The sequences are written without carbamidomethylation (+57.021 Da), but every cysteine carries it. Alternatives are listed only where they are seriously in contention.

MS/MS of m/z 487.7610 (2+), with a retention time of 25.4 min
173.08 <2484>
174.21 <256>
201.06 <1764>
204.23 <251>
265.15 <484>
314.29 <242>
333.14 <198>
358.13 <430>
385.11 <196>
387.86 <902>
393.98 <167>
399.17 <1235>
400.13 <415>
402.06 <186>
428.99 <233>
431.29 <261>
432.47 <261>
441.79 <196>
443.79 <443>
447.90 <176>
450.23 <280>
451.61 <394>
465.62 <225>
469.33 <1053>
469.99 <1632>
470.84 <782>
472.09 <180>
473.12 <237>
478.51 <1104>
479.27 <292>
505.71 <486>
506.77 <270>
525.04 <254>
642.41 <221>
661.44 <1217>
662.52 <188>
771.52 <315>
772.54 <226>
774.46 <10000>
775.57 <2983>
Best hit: TVIDNVEGK - 99%
Modified residues: none; Order taken from the database: T1-V2, D4-V6, G8-K9
Annotated peaks: y2 204.23; y6 661.44; y7 774.46; y7++ 387.86; b2 201.06; b3 314.29; b6 642.41; b7 771.52; y6 13C 662.52; y7 13C 775.57

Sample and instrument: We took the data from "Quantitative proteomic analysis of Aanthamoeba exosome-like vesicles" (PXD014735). The sample was obtained from Acanthamoeba castellanii. Recorded for this sample: strain: ATCC 30010; material: extracellular vesicles from culture supernatant; medium: PYG medium (proteose peptone yeast extract glucose); extract: exosome-like vesicle protein, trypsin digest, desalted. enzyme=trypsin. Instrument = LTQ Orbitrap; fragmentation = CID. MS2 resolution: low (0.5 m/z tolerance).